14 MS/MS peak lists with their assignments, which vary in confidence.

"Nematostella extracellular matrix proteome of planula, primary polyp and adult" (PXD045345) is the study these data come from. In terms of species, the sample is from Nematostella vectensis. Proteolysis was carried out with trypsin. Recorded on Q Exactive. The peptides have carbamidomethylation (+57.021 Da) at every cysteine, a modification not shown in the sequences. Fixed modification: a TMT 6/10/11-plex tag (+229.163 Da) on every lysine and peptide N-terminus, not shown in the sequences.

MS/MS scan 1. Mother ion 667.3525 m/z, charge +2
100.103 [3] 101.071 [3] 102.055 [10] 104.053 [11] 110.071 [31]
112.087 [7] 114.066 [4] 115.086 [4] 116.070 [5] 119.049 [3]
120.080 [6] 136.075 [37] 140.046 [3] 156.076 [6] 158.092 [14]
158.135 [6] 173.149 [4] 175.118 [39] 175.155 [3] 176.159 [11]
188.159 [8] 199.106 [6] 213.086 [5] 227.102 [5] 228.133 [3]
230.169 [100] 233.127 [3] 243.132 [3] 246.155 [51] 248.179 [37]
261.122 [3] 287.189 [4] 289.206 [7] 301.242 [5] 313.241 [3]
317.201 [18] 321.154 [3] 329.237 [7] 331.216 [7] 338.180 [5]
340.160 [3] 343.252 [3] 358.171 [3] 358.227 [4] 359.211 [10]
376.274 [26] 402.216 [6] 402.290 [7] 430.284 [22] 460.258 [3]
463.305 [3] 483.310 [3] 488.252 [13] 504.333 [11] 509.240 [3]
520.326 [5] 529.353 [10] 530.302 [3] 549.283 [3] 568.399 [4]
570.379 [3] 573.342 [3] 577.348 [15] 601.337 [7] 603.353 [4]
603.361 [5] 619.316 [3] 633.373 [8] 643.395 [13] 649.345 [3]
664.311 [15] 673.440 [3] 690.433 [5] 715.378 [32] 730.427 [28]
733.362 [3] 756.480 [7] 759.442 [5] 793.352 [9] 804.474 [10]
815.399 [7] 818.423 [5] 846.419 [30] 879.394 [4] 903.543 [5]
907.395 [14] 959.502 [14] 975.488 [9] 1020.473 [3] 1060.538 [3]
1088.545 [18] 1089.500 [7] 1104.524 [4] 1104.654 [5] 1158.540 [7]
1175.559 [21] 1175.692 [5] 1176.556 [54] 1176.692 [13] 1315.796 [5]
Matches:
1) EELNMLEAR: probable
Mods: only the fixed ones; Share of listed intensity explained: 37%; Bonds covered: 8 of 8
Peak labels:
m/z 102.06: imm E
m/z 104.05: imm M
m/z 112.09: imm R-NH3
m/z 158.09: y1-NH3
m/z 175.12: y1
m/z 230.17: cleaved tag
m/z 246.16: y2
m/z 331.22: a1
m/z 358.17: y3-NH3
m/z 359.21: b1
m/z 460.26: a2
m/z 488.25: b2
m/z 573.34: a3
m/z 601.34: b3
m/z 619.32: y5
m/z 715.38: b4
m/z 733.36: y6
m/z 818.42: a5
m/z 846.42: b5
m/z 959.50: b6
m/z 975.49: y8
m/z 1088.55: b7

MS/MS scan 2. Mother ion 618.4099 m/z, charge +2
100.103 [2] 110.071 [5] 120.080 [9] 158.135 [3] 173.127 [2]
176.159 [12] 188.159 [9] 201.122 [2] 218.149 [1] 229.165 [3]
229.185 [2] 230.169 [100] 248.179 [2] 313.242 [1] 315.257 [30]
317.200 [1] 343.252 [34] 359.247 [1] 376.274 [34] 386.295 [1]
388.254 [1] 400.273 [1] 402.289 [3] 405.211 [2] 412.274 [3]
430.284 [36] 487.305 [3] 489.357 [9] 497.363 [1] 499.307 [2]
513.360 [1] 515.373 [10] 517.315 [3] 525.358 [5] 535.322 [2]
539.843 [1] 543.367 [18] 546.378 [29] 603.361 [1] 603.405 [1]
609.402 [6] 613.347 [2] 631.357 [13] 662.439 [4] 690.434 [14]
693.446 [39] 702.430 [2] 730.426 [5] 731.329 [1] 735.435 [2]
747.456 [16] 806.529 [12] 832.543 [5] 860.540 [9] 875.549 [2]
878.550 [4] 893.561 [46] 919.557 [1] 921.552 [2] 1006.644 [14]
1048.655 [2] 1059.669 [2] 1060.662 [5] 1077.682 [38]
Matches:
1) ISIFGLK: probable
Mods: only the fixed ones; Share of listed intensity explained: 76%; Bonds covered: 6 of 6
Peak labels:
m/z 120.08: imm F
m/z 173.13: SI-CO internal
m/z 201.12: SI internal
m/z 230.17: cleaved tag
m/z 315.26: a1
m/z 343.25: b1
m/z 359.25: y1-NH3
m/z 376.27: y1
m/z 402.29: a2
m/z 405.21: SIFG internal
m/z 412.27: b2-H2O
m/z 430.28: b2
m/z 489.36: y2
m/z 515.37: a3
m/z 525.36: b3-H2O
m/z 543.37: b3
m/z 546.38: y3
m/z 609.40: p-H2O++
m/z 662.44: a4
m/z 690.43: b4
m/z 693.45: y4
m/z 747.46: b5
m/z 806.53: y5
m/z 832.54: a6
m/z 860.54: b6
m/z 875.55: y6-H2O
m/z 893.56: y6

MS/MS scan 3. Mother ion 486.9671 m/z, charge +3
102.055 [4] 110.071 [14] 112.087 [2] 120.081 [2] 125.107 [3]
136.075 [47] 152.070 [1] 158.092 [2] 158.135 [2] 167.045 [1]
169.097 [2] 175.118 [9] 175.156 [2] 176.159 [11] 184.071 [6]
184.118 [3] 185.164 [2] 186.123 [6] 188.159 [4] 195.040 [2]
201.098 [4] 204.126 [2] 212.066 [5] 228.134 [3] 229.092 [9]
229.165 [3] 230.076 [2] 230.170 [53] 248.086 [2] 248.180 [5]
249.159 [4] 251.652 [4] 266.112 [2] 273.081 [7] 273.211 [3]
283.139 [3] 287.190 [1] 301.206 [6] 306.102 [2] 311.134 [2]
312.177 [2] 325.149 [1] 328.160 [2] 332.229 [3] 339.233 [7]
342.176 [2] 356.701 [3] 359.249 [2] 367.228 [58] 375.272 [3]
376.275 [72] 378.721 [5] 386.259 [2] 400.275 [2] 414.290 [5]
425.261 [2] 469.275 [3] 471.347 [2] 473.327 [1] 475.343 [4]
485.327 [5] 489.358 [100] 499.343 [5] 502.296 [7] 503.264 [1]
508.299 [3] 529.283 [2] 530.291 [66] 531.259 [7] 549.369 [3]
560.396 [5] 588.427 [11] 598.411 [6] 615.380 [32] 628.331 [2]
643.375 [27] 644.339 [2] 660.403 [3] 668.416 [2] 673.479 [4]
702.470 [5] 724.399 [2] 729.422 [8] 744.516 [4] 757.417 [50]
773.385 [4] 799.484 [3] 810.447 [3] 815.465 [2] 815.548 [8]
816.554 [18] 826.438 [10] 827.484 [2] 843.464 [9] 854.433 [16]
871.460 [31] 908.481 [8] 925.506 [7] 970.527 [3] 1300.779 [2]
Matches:
1) HYINNVIK: probable
Mods: only the fixed ones; Share of listed intensity explained: 71%; Bonds covered: 7 of 7
Peak labels:
m/z 110.07: imm H
m/z 136.08: imm Y
m/z 184.12: b1++
m/z 201.10: NN-CO internal
m/z 228.13: IN internal
m/z 229.09: NN internal
m/z 230.17: cleaved tag
m/z 328.16: NNV internal
m/z 339.23: a1
m/z 342.18: INN internal
m/z 359.25: y1-NH3
m/z 367.23: b1
m/z 376.28: y1
m/z 471.35: y2-H2O
m/z 489.36: y2
m/z 502.30: a2
m/z 530.29: b2
m/z 588.43: y3
m/z 615.38: a3
m/z 643.38: b3
m/z 702.47: y4
m/z 729.42: a4
m/z 757.42: b4
m/z 799.48: y5-NH3
m/z 843.46: a5
m/z 854.43: b5-NH3
m/z 871.46: b5
m/z 970.53: b6

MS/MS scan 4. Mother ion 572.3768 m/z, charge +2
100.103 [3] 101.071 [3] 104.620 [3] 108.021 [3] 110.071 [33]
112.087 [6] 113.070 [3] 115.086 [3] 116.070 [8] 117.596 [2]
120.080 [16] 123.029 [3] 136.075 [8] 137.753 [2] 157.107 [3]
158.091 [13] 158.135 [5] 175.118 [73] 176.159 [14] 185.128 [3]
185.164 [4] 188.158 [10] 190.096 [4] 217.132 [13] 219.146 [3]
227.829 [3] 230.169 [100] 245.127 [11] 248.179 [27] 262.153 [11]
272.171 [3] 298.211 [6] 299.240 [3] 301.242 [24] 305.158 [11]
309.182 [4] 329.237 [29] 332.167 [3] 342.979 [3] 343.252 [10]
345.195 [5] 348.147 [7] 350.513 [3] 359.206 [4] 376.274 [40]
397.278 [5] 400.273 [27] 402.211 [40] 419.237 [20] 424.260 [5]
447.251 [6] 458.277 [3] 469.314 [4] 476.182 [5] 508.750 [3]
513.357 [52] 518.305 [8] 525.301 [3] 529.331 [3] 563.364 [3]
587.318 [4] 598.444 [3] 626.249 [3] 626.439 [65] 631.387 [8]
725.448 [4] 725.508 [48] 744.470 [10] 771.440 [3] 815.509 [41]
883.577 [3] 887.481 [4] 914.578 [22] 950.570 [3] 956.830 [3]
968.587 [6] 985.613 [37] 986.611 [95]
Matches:
1) VALIVPFR: probable
Mods: only the fixed ones; Share of listed intensity explained: 58%; Bonds covered: 6 of 7
Peak labels:
m/z 112.09: imm R-NH3
m/z 120.08: imm F
m/z 157.11: y1-H2O
m/z 158.09: y1-NH3
m/z 175.12: y1
m/z 185.13: AL internal
m/z 217.13: PF-CO internal
m/z 230.17: cleaved tag
m/z 245.13: PF internal
m/z 298.21: ALI internal
m/z 301.24: a1
m/z 305.16: y2-NH3
m/z 329.24: b1
m/z 397.28: ALIV internal
m/z 400.27: b2
m/z 402.21: y3-NH3
m/z 419.24: y3
m/z 513.36: b3
m/z 518.31: y4
m/z 563.36: p-H2O++
m/z 598.44: a4
m/z 626.44: b4
m/z 631.39: y5
m/z 725.51: b5
m/z 744.47: y6
m/z 815.51: y7

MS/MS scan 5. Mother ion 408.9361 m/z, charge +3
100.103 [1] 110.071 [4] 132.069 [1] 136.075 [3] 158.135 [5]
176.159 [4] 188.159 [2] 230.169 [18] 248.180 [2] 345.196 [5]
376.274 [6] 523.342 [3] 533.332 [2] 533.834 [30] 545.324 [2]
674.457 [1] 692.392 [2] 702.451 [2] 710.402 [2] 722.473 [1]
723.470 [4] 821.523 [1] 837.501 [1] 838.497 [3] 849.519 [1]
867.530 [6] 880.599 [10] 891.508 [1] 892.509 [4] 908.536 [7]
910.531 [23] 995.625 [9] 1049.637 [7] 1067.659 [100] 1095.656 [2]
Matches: unidentified

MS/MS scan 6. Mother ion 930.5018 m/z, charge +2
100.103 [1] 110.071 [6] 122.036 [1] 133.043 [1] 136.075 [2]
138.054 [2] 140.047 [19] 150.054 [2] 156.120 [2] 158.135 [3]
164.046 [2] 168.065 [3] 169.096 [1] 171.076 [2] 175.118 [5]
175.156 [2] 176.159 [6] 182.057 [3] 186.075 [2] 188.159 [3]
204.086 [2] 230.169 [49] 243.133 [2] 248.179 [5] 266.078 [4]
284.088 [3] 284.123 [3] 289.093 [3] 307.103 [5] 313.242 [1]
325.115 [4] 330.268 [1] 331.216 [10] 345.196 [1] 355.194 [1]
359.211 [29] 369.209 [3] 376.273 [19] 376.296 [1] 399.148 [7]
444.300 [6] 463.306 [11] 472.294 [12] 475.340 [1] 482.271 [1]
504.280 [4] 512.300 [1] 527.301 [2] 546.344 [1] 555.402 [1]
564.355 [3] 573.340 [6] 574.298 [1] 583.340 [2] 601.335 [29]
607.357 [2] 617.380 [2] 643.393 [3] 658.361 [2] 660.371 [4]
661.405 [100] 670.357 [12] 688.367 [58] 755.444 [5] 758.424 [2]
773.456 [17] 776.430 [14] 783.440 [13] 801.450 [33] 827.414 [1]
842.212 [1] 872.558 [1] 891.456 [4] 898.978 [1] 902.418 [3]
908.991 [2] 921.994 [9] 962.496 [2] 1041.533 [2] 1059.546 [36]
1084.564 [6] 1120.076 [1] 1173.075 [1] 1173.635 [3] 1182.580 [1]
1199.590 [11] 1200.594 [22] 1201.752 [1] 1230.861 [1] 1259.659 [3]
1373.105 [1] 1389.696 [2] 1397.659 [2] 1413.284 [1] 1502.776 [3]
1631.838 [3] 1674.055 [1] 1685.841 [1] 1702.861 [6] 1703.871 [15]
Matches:
1) ELESIPADDPTSK: confident
Mods: only the fixed ones; Share of listed intensity explained: 71%; Bonds covered: 12 of 12
Peak labels:
m/z 169.10: PA internal
m/z 230.17: cleaved tag
m/z 243.13: LE internal
m/z 284.12: PAD internal
m/z 331.22: a1
m/z 359.21: b1
m/z 369.21: SIPA internal
m/z 376.27: y1
m/z 399.15: PADD internal
m/z 444.30: a2
m/z 463.31: y2
m/z 472.29: b2
m/z 546.34: y3-H2O
m/z 564.36: y3
m/z 573.34: a3
m/z 601.34: b3
m/z 643.39: y4-H2O
m/z 660.37: a4
m/z 661.41: y4
m/z 670.36: b4-H2O
m/z 688.37: b4
m/z 758.42: y5-H2O
m/z 773.46: a5
m/z 776.43: y5
m/z 783.44: b5-H2O
m/z 801.45: b5
m/z 891.46: y6
m/z 962.50: y7
m/z 1041.53: y8-H2O
m/z 1059.55: y8
m/z 1084.56: b8
m/z 1199.59: b9
m/z 1259.66: y10

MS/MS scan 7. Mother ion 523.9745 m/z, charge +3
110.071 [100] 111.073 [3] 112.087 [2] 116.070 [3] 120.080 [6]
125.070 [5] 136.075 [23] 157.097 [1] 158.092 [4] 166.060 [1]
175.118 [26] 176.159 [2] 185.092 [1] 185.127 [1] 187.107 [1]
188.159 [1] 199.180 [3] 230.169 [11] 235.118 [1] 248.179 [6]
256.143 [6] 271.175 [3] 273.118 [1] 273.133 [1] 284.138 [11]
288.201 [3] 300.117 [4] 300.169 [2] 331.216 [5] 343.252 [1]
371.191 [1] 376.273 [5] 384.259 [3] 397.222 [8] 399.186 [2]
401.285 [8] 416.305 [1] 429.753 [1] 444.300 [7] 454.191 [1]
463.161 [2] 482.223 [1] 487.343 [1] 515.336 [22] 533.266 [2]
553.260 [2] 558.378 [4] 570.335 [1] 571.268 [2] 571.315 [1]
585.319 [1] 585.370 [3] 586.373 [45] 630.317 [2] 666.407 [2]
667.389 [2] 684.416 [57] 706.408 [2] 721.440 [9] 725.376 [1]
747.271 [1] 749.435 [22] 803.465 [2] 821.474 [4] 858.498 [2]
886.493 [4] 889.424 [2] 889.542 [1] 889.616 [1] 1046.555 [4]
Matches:
1) TLAAYHPWLIR: confident
Mods: only the fixed ones; Share of listed intensity explained: 84%; Bonds covered: 9 of 10
Peak labels:
m/z 110.07: imm H
m/z 111.07: imm H isotope
m/z 112.09: imm R-NH3
m/z 136.08: imm Y
m/z 158.09: y1-NH3
m/z 175.12: y1
m/z 185.13: LA internal
m/z 230.17: cleaved tag
m/z 235.12: HP internal
m/z 256.14: PW-CO internal
m/z 271.18: y2-NH3
m/z 284.14: PW internal
m/z 288.20: y2
m/z 300.17: WL internal
m/z 331.22: b1
m/z 384.26: y3-NH3
m/z 397.22: PWL internal
m/z 401.29: y3
m/z 416.31: a2
m/z 444.30: b2
m/z 487.34: a3
m/z 515.34: b3
m/z 558.38: a4
m/z 570.34: y4-NH3
m/z 585.32: b8++
m/z 586.37: b4
m/z 667.39: y5-NH3
m/z 684.42: y5
m/z 721.44: a5
m/z 749.44: b5
m/z 821.47: y6
m/z 858.50: a6
m/z 886.49: b6

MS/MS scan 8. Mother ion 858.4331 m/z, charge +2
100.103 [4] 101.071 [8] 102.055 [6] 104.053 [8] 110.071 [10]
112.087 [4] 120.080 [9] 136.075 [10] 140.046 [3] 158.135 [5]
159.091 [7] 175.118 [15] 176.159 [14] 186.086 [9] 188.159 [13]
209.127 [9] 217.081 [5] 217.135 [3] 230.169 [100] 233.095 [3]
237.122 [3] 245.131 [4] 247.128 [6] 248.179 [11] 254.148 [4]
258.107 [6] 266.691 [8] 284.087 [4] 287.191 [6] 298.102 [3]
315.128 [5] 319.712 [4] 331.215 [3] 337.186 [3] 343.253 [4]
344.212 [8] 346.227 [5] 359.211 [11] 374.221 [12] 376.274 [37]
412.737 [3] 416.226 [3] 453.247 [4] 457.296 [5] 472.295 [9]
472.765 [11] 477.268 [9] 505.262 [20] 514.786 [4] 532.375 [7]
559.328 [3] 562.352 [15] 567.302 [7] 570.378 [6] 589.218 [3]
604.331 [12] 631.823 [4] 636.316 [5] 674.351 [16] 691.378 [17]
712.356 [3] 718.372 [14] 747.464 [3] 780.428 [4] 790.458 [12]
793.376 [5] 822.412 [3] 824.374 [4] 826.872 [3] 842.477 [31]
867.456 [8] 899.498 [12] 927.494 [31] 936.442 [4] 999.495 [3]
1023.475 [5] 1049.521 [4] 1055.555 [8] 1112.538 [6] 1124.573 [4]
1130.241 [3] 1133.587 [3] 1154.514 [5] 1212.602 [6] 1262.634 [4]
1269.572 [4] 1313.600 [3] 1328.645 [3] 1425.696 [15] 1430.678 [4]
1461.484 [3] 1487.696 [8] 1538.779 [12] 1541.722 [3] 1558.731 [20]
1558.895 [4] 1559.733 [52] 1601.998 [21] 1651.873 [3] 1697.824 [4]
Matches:
1) GSMVNMSSMWK: confident
Mods: only the fixed ones; Share of listed intensity explained: 31%; Bonds covered: 10 of 10
Peak labels:
m/z 104.05: imm M
m/z 159.09: imm W
m/z 230.17: cleaved tag
m/z 287.19: b1
m/z 346.23: a2
m/z 374.22: b2
m/z 376.27: y1
m/z 477.27: a3
m/z 505.26: b3
m/z 562.35: y2
m/z 604.33: b4
m/z 718.37: b5
m/z 780.43: y4
m/z 867.46: y5
m/z 936.44: b7
m/z 1023.48: b8
m/z 1112.54: y7
m/z 1154.51: b9

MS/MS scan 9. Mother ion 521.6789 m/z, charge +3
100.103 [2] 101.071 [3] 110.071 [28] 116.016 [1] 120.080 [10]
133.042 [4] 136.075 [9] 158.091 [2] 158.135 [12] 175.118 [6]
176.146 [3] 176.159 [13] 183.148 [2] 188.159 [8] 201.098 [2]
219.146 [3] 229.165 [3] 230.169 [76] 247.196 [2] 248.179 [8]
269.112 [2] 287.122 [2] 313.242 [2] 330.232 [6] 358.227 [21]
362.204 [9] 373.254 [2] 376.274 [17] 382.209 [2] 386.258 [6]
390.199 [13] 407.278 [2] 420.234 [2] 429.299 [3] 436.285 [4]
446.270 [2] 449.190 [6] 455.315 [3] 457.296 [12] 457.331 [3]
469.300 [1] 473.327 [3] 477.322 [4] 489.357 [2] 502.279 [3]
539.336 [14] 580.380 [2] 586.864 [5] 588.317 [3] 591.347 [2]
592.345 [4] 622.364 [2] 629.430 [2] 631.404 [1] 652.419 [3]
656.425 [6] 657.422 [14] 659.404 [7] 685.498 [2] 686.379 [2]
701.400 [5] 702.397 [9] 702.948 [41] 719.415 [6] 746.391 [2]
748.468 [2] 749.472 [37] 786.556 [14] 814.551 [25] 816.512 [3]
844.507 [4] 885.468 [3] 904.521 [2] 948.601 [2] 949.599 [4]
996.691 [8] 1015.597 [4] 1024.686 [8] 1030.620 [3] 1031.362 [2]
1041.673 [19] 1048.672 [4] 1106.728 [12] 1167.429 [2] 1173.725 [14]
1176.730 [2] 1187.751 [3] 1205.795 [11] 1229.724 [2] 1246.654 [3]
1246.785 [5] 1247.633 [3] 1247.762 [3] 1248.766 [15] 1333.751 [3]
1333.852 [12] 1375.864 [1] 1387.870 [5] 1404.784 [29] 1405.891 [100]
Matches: unassigned

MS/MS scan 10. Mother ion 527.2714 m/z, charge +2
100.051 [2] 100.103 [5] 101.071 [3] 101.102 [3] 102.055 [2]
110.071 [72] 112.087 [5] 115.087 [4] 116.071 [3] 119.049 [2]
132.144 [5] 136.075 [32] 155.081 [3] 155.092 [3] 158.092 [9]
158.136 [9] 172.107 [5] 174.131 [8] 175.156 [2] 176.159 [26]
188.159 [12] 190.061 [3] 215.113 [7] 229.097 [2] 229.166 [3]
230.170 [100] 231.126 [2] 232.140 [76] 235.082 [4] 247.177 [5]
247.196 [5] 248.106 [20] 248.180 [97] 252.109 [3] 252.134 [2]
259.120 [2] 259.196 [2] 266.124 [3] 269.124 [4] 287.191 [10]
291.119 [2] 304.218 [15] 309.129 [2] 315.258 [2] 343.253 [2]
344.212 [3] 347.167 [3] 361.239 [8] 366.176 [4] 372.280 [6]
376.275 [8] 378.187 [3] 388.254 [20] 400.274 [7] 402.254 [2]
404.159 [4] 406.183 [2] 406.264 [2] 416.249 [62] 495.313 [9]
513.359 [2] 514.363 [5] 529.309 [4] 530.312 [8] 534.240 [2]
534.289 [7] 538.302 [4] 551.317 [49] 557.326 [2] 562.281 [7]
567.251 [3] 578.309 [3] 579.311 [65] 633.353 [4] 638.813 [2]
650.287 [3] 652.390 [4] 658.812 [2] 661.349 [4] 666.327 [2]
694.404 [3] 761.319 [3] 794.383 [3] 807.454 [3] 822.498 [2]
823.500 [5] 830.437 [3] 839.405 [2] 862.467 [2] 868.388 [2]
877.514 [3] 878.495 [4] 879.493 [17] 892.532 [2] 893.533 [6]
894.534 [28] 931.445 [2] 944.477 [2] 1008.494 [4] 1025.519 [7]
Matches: unassigned

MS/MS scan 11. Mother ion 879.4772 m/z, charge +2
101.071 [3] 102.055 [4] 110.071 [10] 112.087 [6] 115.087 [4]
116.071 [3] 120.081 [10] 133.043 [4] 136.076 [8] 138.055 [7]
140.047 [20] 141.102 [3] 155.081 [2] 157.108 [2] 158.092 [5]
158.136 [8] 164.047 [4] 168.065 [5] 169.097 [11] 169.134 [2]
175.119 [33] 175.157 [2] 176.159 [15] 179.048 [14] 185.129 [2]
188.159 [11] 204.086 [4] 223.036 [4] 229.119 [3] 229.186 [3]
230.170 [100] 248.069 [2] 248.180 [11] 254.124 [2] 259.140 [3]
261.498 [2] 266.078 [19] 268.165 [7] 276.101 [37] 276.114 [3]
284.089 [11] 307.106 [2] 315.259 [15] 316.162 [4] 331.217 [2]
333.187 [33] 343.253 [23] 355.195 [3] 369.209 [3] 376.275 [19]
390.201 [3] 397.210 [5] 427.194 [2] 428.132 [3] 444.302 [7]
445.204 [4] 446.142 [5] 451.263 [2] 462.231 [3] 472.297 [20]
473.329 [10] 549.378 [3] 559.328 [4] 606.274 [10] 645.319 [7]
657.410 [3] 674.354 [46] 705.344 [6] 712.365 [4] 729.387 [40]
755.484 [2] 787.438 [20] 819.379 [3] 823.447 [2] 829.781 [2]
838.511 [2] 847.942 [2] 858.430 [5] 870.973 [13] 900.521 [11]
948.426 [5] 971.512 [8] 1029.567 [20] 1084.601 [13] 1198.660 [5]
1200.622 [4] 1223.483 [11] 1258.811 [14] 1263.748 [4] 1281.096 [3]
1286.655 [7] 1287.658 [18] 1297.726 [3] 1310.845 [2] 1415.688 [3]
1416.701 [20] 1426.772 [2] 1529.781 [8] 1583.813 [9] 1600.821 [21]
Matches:
1) LESDIIEPAVEGTR: confident
Mods: only the fixed ones; Share of listed intensity explained: 48%; Bonds covered: 10 of 13
Peak labels:
m/z 102.06: imm E
m/z 112.09: imm R-NH3
m/z 157.11: y1-H2O
m/z 158.09: y1-NH3
m/z 175.12: y1
m/z 230.17: cleaved tag
m/z 259.14: y2-NH3
m/z 268.17: PAV internal
m/z 315.26: a1
m/z 316.16: y3-NH3
m/z 333.19: y3
m/z 343.25: b1
m/z 397.21: EPAV internal
m/z 444.30: a2
m/z 445.20: y4-NH3
m/z 462.23: y4
m/z 472.30: b2
m/z 559.33: b3
m/z 674.35: b4
m/z 712.37: y7-NH3
m/z 729.39: y7
m/z 787.44: b5
m/z 858.43: y8
m/z 900.52: b6
m/z 971.51: y9
m/z 1029.57: b7
m/z 1084.60: y10
m/z 1286.66: y12
m/z 1415.69: y13

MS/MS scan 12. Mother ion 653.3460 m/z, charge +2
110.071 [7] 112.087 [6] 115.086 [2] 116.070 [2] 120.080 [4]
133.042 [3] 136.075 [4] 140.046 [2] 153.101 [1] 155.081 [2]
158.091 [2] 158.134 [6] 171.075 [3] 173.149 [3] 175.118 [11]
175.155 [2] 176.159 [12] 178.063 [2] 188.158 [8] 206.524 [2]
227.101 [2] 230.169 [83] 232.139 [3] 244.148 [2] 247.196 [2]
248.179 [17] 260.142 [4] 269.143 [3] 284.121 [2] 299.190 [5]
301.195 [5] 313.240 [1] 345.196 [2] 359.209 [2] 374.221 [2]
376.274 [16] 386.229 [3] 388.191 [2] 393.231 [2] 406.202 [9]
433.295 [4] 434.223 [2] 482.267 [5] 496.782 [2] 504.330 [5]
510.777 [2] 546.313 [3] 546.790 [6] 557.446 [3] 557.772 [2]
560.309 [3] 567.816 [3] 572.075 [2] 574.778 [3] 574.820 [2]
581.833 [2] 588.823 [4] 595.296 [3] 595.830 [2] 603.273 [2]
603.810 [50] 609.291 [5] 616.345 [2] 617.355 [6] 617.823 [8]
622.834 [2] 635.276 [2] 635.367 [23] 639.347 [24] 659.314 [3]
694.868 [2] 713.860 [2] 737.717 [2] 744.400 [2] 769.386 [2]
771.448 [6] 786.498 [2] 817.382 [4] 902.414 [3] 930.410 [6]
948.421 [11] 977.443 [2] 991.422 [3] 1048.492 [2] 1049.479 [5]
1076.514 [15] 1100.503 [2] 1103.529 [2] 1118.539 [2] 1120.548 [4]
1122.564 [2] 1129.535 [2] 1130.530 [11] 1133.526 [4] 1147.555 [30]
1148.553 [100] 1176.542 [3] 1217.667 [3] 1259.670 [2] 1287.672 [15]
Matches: unidentified

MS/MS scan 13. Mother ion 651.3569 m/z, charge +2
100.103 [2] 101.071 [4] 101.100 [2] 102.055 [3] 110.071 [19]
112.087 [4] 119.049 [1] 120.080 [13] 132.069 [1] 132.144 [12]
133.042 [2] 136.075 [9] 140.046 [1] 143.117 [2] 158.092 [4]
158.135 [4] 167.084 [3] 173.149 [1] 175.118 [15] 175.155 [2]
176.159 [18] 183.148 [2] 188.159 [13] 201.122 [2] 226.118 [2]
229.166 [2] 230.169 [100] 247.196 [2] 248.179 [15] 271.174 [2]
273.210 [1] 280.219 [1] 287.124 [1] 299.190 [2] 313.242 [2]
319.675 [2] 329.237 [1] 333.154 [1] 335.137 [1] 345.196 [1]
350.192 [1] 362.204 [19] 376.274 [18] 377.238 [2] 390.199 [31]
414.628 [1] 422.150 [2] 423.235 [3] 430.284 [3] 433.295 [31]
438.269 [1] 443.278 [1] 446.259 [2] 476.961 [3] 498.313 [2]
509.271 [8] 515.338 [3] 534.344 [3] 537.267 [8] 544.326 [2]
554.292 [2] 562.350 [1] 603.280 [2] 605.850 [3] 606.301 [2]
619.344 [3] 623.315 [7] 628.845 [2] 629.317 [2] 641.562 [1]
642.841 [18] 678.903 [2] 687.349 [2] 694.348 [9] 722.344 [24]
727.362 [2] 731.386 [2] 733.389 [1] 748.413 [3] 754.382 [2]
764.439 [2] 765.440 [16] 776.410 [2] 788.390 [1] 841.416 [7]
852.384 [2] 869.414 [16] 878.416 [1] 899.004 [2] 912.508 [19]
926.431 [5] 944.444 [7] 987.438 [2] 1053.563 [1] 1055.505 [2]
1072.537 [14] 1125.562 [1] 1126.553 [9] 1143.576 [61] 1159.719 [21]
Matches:
1) CFNAFGK: unlikely
Peak labels:
m/z 120.08: imm F
m/z 133.04: imm C(cam)
m/z 230.17: cleaved tag
m/z 333.15: FNA internal
m/z 362.20: a1
m/z 376.27: y1
m/z 390.20: b1
m/z 433.30: y2
m/z 509.27: a2
m/z 537.27: b2
m/z 562.35: y3-H2O
m/z 623.32: a3
m/z 642.84: p-NH3++
m/z 694.35: a4
m/z 722.34: b4
m/z 748.41: y5-NH3
m/z 765.44: y5
m/z 841.42: a5
m/z 852.38: b5-NH3
m/z 869.41: b5
m/z 912.51: y6
m/z 926.43: b6

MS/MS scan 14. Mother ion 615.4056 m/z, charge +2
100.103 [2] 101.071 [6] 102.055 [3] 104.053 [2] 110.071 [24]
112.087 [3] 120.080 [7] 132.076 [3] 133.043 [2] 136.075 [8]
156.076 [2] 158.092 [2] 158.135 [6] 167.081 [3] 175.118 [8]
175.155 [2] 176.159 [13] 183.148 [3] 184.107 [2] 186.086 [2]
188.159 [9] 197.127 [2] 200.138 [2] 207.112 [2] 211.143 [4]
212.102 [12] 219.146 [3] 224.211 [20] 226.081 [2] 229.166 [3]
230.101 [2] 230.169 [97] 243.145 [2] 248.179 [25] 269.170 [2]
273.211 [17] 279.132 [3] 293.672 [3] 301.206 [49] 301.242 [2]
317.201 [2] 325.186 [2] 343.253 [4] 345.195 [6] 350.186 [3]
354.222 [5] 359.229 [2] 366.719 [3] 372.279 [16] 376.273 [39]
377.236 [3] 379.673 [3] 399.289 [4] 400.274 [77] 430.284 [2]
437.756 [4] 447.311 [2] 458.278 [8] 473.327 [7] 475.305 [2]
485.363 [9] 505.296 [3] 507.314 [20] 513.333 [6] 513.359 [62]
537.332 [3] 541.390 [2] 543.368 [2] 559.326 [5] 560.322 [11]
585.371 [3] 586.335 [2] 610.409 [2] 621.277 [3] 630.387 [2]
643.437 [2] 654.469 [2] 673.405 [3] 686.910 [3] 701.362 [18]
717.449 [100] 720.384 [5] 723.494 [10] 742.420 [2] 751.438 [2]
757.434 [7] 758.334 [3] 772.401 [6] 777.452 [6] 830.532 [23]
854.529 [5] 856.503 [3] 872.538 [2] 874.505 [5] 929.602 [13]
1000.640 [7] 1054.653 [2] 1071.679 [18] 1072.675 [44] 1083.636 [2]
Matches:
1) AVLPLMK: likely
Peak labels:
m/z 104.05: imm M
m/z 183.15: LP-CO internal
m/z 211.14: LP internal
m/z 230.17: cleaved tag
m/z 273.21: a1
m/z 301.21: b1
m/z 359.23: y4++
m/z 372.28: a2
m/z 376.27: y1
m/z 400.27: b2
m/z 485.36: a3
m/z 507.31: y2
m/z 513.36: b3
m/z 610.41: b4
m/z 717.45: y4
m/z 723.49: b5
m/z 830.53: y5
m/z 854.53: b6
m/z 929.60: y6